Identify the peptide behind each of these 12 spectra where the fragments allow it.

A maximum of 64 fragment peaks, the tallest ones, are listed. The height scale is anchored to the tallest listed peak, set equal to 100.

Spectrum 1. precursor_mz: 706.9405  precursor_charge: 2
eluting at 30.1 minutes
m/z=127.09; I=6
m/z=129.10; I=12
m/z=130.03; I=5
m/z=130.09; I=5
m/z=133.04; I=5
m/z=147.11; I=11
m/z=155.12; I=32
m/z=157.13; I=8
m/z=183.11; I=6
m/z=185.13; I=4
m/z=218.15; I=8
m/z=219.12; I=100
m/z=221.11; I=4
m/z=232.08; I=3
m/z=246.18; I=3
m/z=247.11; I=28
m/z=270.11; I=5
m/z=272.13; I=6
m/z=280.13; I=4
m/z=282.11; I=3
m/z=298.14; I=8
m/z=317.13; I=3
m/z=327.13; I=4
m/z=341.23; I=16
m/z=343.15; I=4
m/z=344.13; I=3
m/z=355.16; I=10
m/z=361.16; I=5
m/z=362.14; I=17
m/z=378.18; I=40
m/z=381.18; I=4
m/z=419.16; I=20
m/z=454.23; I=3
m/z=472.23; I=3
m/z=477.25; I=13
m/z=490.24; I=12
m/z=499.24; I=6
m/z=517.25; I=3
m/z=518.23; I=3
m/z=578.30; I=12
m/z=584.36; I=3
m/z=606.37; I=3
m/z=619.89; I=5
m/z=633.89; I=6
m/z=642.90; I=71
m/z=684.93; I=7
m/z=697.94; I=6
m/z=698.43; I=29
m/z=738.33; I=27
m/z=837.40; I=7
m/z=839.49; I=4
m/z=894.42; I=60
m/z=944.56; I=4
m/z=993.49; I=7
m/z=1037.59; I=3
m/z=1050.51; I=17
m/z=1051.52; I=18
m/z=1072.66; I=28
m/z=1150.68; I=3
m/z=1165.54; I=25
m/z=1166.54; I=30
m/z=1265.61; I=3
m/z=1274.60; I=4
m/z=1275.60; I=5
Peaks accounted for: y1 147.11; y2 246.18; y9 1072.66; b2 185.13; b3 341.23; b10++ 584.36; b11++ 633.89; y1-H2O 129.10; y1-NH3 130.09; y10-NH3++ 606.37; b7-NH3 839.49; b9-NH3 1037.59; b10-NH3 1150.68; a2 157.13; precursor-H2O++ 697.94; precursor-NH3++ 698.43
Possible peptides:
1. AIRPVYRPTIVK (prob. 90%)
Molecular formula: C66H113N19O15
Calculated monoisotopic mass: 1411.8664 Da
Cleavages seen: 4 of 11
Protein match: 60S ribosomal protein L32 (LOC113505587, A0A7E5WVI9)
Stretches of unproven order: A1-I2, P4-I10

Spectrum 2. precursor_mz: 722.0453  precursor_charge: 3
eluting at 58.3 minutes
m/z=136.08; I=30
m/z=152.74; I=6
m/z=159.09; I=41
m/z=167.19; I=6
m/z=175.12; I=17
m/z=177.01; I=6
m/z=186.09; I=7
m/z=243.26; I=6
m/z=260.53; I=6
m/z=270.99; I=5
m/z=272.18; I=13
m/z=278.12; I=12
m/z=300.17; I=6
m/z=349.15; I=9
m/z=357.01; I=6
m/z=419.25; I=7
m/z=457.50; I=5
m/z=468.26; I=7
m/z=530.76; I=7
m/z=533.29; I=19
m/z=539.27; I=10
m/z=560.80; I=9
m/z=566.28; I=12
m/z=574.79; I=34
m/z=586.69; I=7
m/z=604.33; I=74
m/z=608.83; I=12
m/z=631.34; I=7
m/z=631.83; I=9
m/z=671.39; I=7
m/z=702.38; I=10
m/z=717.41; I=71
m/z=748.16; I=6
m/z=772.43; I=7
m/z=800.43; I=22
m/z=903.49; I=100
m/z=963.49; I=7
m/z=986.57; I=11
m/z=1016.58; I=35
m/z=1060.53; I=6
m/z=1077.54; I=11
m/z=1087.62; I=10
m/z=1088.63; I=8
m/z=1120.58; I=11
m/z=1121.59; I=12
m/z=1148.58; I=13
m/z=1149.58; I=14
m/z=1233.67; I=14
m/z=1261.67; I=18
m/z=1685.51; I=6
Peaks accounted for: y1 175.12; y3 419.25; y4 533.29; y5 604.33; y6 717.41; y7 903.49; y8 1016.58; y9 1087.62; b6 671.39; b7 800.43; b8 963.49; b9 1077.54; b9++ 539.27; b10 1148.58; b10++ 574.79; b11 1261.67; b11++ 631.34; b4-NH3 468.26; b9-NH3 1060.53; b9-NH3++ 530.76; b10-NH3++ 566.28; a10 1120.58; a11 1233.67; int(NA) 186.09; int(LW-CO) 272.18; int(YN) 278.12; int(LW) 300.17; int(YNA) 349.15; Y immonium 136.08; W immonium 159.09; a10 13C 1121.59; b10 13C 1149.58
Possible peptides:
1. KRAESVEYNALWLANMLR (prob. 90%)
Molecular formula: C96H154N28O27S
Calculated monoisotopic mass: 2163.1259 Da
Cleavages seen: 11 of 17
Protein match: Unconventional myosin-Va isoform X1 (LOC113499869, A0A7E5W6V9)
Stretches of unproven order: K1-V6, M16-L17

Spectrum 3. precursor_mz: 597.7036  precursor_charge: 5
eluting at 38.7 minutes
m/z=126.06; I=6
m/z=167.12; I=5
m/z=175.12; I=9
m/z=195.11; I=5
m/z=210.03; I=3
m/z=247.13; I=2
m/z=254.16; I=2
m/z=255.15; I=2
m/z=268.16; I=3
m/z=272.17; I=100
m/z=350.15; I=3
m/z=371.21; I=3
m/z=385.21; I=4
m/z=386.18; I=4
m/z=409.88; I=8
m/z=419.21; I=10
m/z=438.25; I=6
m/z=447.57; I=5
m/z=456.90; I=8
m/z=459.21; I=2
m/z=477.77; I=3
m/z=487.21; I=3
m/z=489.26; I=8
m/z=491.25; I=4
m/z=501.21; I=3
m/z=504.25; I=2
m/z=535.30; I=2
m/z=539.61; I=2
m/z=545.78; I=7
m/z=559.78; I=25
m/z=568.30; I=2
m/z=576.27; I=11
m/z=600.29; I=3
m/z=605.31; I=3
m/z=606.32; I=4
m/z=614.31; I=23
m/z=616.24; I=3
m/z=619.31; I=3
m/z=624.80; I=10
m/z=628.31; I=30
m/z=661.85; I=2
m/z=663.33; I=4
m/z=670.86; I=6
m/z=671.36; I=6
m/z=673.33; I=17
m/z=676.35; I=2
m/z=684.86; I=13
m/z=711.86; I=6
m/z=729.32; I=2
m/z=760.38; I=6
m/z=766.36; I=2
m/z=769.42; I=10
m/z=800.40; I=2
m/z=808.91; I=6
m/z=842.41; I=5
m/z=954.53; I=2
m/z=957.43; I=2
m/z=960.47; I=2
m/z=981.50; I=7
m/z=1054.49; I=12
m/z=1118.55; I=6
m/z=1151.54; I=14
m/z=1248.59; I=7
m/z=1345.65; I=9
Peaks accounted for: y1 175.12; y2 272.17; y11++ 663.33; y12++ 711.86; y13++ 760.38; y14++ 808.91; y14+++ 539.61; b4 438.25; b5 535.30; b5++ 268.16; b7 769.42; b7++ 385.21; b9 981.50; b9++ 491.25; b10 1118.55; b10++ 559.78; b11++ 628.31; b11+++ 419.21; b12++ 684.86; b12+++ 456.90; b13+++ 489.26; y2-H2O 254.16; y2-NH3 255.15; y14-NH3++ 800.40; b11-H2O++ 619.31; int(PP-CO) 167.12; int(PP) 195.11; int(HPD) 350.15; int(DNR) 386.18; int(HPDH) 487.21; int(DDNR) 501.21; int(PPPPD) 504.25; int(PDHHL) 600.29
Possible peptides:
1. [Gln->pyro-Glu]-QRVAPPHPDHHLPPPPDILDDNRDPR (prob. 90%)
Molecular formula: C131H198N42O39
Calculated monoisotopic mass: 2983.4801 Da
Cleavages seen: 12 of 25
Protein match: Ankyrin repeat and KH domain-containing protein mask isoform X12 (LOC113496677, A0A7E5VU35)
Stretches of unproven order: Q1-A4, P6-H7, P8-D9, P16-D24

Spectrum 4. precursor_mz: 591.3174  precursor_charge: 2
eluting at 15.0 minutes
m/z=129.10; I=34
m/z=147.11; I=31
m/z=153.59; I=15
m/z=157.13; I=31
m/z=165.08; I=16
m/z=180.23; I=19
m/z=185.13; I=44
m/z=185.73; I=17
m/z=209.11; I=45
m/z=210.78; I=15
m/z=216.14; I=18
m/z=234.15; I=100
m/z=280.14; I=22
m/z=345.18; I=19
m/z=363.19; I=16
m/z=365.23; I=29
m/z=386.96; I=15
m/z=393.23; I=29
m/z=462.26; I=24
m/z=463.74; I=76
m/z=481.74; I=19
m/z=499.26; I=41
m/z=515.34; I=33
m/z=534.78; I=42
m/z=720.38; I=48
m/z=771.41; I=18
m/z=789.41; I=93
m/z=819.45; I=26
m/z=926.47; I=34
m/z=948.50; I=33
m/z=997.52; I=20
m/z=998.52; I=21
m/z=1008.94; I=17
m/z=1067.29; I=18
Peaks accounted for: y1 147.11; y2 234.15; y3 363.19; y4 462.26; y7 789.41; y8 926.47; y8++ 463.74; y9 997.52; y9++ 499.26; y10++ 534.78; b2 185.13; b4 393.23; b7 720.38; b8 819.45; b9 948.50; y1-H2O 129.10; y2-H2O 216.14; y3-H2O 345.18; y7-H2O 771.41; a2 157.13; a4 365.23; int(AH) 209.11; int(AAH) 280.14; y9 13C 998.52
Possible peptides:
1. LAAHAQQVESK (prob. 99%)
Molecular formula: C50H84N16O17
Calculated monoisotopic mass: 1180.6200 Da
Cleavages seen: 8 of 10
Protein match: Ribosome-binding protein 1-like isoform X1 (LOC113504836, A0A7E5WSG9)
Stretches of unproven order: A5-Q7

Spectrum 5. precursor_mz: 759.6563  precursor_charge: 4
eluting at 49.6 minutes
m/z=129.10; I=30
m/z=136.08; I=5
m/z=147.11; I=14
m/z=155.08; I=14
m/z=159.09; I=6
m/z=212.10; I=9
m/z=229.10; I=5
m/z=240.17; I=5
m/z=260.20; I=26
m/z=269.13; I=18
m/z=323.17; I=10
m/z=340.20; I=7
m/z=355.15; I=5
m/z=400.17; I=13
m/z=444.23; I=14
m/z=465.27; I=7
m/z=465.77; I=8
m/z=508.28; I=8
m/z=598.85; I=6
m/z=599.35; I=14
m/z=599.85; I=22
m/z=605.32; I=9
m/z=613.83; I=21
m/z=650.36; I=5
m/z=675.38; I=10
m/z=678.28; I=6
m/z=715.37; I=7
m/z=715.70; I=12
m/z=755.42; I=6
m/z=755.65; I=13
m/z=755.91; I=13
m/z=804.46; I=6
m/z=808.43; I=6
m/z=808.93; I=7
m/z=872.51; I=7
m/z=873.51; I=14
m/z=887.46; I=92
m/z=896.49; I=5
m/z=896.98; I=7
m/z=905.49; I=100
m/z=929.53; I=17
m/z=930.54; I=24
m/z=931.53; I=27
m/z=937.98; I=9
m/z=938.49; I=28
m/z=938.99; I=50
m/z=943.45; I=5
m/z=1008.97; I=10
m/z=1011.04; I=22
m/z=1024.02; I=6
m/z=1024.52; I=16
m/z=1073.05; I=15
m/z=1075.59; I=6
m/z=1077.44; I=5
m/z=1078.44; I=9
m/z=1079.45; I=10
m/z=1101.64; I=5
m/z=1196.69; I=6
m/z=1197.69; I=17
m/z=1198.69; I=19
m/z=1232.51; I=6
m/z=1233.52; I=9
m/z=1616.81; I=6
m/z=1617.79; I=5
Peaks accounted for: y6 675.38; y8 887.46; y8++ 444.23; y9++ 508.28; y11++ 613.83; b15++ 804.46; b17++ 905.49; b19++ 1011.04; y11-NH3++ 605.32; b17-H2O++ 896.49; b17-NH3++ 896.98; int(PNK) 340.20; W immonium 159.09
Possible peptides:
1. RGDVLSAWSGIRPLVSDPNKPDTQSLAR (prob. 60%)

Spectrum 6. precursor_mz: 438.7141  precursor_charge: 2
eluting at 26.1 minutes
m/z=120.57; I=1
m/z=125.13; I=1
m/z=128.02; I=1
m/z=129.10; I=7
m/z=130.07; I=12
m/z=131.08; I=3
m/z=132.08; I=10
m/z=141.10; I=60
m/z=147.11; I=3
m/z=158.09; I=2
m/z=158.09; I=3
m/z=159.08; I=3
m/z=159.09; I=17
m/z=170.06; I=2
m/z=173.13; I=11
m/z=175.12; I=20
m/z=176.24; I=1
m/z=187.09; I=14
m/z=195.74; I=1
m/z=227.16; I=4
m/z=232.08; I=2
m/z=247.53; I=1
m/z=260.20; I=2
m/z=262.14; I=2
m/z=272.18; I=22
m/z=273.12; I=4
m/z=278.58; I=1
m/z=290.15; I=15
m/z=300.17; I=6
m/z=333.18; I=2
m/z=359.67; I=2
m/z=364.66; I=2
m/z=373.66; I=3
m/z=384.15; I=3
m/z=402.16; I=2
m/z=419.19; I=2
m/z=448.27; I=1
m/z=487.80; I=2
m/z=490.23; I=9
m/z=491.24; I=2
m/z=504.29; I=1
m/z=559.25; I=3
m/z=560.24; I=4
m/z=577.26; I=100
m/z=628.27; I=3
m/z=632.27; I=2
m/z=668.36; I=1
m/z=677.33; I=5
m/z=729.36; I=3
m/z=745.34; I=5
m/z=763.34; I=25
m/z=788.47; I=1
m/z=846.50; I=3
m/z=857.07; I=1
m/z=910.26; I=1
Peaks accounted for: y1 175.12; y2 290.15; y3 419.19; y4 490.23; y5 577.26; y6 763.34; b2 300.17; y1-NH3 158.09; y2-NH3 273.12; y3-NH3 402.16; y5-H2O 559.25; y5-NH3 560.24; y6-H2O 745.34; y6-NH3++ 373.66; a2 272.18; int(SA-CO) 131.08; int(SA) 159.08; W immonium 159.09
Possible peptides:
1. LWSAEDR (prob. 99%)
Molecular formula: C38H57N11O13
Calculated monoisotopic mass: 875.4137 Da
Cleavages seen: 6 of 6
Protein match: Cyclin-dependent kinase 12 (LOC113492083, A0A7E5VA88)
Stretches of unproven order: none

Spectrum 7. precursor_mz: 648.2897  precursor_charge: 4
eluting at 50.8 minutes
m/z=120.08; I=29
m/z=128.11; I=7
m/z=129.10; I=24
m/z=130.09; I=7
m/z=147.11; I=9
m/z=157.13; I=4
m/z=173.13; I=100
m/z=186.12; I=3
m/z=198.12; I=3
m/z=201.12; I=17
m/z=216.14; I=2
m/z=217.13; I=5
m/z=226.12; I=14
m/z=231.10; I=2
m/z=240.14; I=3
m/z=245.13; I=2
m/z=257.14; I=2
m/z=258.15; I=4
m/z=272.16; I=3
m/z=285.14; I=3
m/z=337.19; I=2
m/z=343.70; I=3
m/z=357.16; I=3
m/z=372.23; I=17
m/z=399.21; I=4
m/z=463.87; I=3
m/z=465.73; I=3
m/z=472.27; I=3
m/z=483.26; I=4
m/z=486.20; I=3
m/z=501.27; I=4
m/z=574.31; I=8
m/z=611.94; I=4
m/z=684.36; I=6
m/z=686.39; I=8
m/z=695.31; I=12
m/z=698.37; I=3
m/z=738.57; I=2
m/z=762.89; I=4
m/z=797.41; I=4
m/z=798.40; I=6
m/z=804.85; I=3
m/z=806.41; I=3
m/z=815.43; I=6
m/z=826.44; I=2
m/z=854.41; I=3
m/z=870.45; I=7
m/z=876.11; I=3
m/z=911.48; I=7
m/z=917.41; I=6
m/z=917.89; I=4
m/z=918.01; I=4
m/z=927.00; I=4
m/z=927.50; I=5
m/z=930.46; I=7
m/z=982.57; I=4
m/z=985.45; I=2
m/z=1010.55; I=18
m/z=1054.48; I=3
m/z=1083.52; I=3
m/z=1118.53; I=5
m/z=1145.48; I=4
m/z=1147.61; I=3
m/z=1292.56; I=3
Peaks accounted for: y1 147.11; y8 985.45; y9 1145.48; y10 1292.56; y11++ 695.31; y11+++ 463.87; b2 258.15; b8 1054.48; y1-H2O 129.10; y1-NH3 130.09; b2-H2O 240.14; F immonium 120.08
Possible peptides:
1. EKYIEEFDFPFC[Carbamidomethyl]DESSKYEK (prob. 90%)
Molecular formula: C118H164N24O40S
Calculated monoisotopic mass: 2589.1257 Da
Cleavages seen: 7 of 19
Protein match: Cyclin-dependent kinase 9 (LOC113505617, A0A7E5WUI6)
Stretches of unproven order: E1-K2, Y3-D8, D13-E19

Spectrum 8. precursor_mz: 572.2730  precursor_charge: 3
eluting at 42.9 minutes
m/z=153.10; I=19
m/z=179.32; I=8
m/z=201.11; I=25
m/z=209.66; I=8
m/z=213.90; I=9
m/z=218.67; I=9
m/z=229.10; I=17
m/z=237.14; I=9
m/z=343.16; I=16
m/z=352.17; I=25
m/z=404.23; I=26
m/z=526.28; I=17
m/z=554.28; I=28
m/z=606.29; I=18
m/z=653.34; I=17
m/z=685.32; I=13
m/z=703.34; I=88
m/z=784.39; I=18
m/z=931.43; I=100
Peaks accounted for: y3 404.23; y5 606.29; y6 703.34; y6++ 352.17; y8 931.43; b2 229.10; b6 685.32; b6++ 343.16; b7 784.39; a2 201.11; int(HV) 237.14; int(PATFH) 554.28; int(PATFHV) 653.34
Possible peptides:
1. MPATFHVPMPSDTQR (prob. 90%)
Molecular formula: C74H115N21O22S2
Calculated monoisotopic mass: 1713.7967 Da
Cleavages seen: 6 of 14
Protein match: ATPase family AAA domain-containing protein 1-like isoform X1 (LOC113497783, A0A7E5VYV5)
Stretches of unproven order: M1-P2, A3-H6, P8-M9, S11-D12, T13-R15

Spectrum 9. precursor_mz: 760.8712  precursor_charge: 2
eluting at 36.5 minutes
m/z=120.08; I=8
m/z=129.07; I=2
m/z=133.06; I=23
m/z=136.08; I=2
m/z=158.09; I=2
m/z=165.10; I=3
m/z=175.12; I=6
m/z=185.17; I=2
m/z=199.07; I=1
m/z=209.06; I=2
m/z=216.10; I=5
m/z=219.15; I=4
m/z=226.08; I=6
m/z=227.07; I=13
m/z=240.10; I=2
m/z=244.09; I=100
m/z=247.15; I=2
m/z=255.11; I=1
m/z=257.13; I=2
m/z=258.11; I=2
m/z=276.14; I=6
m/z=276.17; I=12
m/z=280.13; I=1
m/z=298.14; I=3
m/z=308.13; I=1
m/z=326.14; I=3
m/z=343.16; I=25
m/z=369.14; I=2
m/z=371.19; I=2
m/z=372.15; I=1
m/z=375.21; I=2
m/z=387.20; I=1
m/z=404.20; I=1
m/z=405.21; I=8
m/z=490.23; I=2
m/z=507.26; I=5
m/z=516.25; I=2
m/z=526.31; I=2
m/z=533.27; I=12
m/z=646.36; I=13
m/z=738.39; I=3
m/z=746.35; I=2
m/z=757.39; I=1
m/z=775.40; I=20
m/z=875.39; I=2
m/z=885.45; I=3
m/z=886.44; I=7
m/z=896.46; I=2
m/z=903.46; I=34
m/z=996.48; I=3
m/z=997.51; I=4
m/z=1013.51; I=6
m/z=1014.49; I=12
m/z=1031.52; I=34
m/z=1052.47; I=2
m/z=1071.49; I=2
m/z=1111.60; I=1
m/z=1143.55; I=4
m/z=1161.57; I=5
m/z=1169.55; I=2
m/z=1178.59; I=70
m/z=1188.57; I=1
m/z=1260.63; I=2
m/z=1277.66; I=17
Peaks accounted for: y1 175.12; y2 276.17; y3 405.21; y4 533.27; y5 646.36; y6 775.40; y7 903.46; y8 1031.52; y9 1178.59; y10 1277.66; b2 244.09; b3 343.16; b4 490.23; b6 746.35; b7 875.39; y1-NH3 158.09; y3-H2O 387.20; y4-NH3 516.25; y6-H2O 757.39; y7-H2O 885.45; y7-NH3 886.44; y8-H2O 1013.51; y8-NH3 1014.49; y8-H2O++ 507.26; y9-NH3 1161.57; y10-NH3 1260.63; b2-H2O 226.08; b2-NH3 227.07; b3-NH3 326.14; a2 216.10; int(VF-CO) 219.15; int(QE-H2O) 240.10; int(VF) 247.15; int(QQ) 257.13; int(QE) 258.11; int(FQ) 276.14; int(QEL) 371.19; int(QVF) 375.21; int(FQQ) 404.20; F immonium 120.08
Possible peptides:
1. DQVFQQELQETR (prob. 99%)
Molecular formula: C64H101N19O24
Calculated monoisotopic mass: 1519.7267 Da
Cleavages seen: 10 of 11
Protein match: Lamin-C-like (LOC113501742, A0A7E5WDM1)
Stretches of unproven order: D1-Q2

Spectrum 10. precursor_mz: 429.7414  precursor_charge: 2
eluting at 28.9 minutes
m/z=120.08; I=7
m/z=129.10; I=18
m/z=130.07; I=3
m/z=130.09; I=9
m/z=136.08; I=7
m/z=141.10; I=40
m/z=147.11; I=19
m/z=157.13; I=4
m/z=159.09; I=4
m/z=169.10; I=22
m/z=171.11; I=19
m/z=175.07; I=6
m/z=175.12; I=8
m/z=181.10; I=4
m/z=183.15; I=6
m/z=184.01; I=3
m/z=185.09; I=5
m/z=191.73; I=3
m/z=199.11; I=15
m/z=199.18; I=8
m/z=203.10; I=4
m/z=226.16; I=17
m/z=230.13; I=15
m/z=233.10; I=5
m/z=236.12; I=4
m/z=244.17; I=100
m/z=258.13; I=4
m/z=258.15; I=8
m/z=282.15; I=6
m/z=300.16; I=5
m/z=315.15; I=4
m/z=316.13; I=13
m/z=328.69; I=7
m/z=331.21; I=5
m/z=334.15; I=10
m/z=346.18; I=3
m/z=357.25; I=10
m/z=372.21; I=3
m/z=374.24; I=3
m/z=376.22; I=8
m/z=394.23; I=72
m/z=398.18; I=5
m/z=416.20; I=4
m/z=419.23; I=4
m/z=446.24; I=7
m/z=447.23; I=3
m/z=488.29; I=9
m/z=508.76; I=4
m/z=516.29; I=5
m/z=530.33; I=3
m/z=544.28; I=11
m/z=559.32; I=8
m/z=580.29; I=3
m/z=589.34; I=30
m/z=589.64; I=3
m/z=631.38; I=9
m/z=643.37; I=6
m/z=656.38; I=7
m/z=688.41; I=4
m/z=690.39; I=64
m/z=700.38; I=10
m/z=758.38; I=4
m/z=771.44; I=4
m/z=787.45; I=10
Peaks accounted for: y1 147.11; y2 244.17; y3 357.25; y4 488.29; y5 589.34; y6 690.39; y7 787.45; y7++ 394.23; b2 169.10; y1-H2O 129.10; y1-NH3 130.09; y2-H2O 226.16; a2 141.10; int(PT-CO) 171.11; int(PT-H2O) 181.10; int(TT-H2O) 185.09; int(PT) 199.11; int(TT) 203.10; int(TM) 233.10; int(PTT-H2O) 282.15; int(PTT) 300.16; int(TTM-H2O) 316.13; int(TTM) 334.15; int(TML) 346.18; int(TTML) 447.23; int(PTTML) 544.28
Possible peptides:
1. APTTMLPK (prob. 99%)
Molecular formula: C38H67N9O11S
Calculated monoisotopic mass: 857.4681 Da
Cleavages seen: 7 of 7
Protein match: Enhancer of mRNA-decapping protein 4 isoform X1 (LOC113501101, A0A7E5WB31)
Stretches of unproven order: none

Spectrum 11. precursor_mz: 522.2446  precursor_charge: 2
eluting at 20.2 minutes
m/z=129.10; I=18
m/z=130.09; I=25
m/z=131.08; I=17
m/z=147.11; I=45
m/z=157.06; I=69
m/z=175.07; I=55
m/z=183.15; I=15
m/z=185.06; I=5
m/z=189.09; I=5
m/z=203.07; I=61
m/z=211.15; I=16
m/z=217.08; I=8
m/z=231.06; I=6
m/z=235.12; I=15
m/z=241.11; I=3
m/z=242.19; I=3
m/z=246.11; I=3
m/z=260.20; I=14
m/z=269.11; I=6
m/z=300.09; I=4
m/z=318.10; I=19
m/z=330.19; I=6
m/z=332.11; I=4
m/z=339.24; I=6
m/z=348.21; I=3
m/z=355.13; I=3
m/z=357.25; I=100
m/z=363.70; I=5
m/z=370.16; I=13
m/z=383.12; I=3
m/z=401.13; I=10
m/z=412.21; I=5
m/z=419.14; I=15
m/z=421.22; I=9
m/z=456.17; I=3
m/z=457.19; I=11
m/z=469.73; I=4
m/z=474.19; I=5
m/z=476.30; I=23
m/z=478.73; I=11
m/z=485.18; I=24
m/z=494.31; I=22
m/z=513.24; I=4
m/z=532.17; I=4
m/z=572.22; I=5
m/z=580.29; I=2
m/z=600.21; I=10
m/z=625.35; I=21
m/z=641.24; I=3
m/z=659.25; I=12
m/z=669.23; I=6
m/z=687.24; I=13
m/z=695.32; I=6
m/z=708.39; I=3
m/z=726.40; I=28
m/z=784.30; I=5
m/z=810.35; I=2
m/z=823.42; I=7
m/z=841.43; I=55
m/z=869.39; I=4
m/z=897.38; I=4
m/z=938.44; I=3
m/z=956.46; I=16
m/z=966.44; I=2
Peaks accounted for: y1 147.11; y2 260.20; y3 357.25; y4 494.31; y5 625.35; y6 726.40; y6++ 363.70; y7 841.43; y7++ 421.22; y8 956.46; y8++ 478.73; b2 203.07; b3 318.10; b4 419.14; b6 687.24; b7 784.30; b8 897.38; y1-H2O 129.10; y1-NH3 130.09; y2-H2O 242.19; y3-H2O 339.24; y4-H2O 476.30; y6-H2O 708.39; y7-H2O 823.42; y7-H2O++ 412.21; y8-H2O 938.44; y8-H2O++ 469.73; b2-H2O 185.06; b3-H2O 300.09; b4-H2O 401.13; b5-H2O 532.17; b6-H2O 669.23; a2 175.07; a6 659.25; a8 869.39; precursor-H2O++ 513.24; int(PL-CO) 183.15; int(DT-CO) 189.09; int(PL) 211.15; int(DT) 217.08; int(DD) 231.06; int(HP) 235.12; int(MH-CO) 241.11; int(MH) 269.11; int(DDT) 332.11; int(HPL) 348.21; int(TMH) 370.16; int(DTMH) 485.18
Possible peptides:
1. SDDTMHPLK (prob. 99%)
Molecular formula: C43H70N12O16S
Calculated monoisotopic mass: 1042.4753 Da
Cleavages seen: 8 of 8
Protein match: DnaJ homolog subfamily A member 2-like (LOC113501015, A0A7E5WAV9)
Stretches of unproven order: none

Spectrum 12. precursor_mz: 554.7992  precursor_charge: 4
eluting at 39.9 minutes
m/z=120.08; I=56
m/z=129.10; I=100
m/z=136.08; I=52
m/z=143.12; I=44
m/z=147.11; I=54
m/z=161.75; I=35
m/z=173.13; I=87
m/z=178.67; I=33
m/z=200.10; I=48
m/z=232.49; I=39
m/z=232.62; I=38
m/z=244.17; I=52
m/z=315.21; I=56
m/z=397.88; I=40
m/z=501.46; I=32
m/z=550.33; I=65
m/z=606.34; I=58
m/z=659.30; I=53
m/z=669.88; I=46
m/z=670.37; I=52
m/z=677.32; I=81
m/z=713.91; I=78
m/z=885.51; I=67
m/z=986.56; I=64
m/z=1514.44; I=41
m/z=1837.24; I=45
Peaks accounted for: y1 147.11; y2 244.17; y3 315.21; y8 885.51; y9 986.56; y10++ 550.33; y13++ 713.91; b7 677.32; y1-H2O 129.10; y12-NH3++ 669.88; b7-H2O 659.30; int(AQ) 200.10; y12-NH3++ 13C 670.37
Possible peptides:
1. TGKTDSSLAQQLTIVDKDAPK (prob. 90%)
Molecular formula: C94H162N26O35
Calculated monoisotopic mass: 2215.1696 Da
Cleavages seen: 8 of 20
Protein match: Protein 4.1 homolog isoform X1 (LOC113494423, A0A7E5VJS5)
Stretches of unproven order: T1-S7, A9-Q11, I14-D18

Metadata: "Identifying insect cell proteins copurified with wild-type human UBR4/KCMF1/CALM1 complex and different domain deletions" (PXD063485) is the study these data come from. Source organism: Trichoplusia ni. Experimental condition: strain: High Five cells; material: purified recombinant human UBR4/KCMF1/CALM1 complex with copurified insect proteins; extract: HisTrap affinity and size-exclusion purification. Proteins were proteolysed with trypsin. Instrument used: Orbitrap Exploris 480. Fragmentation used: HCD.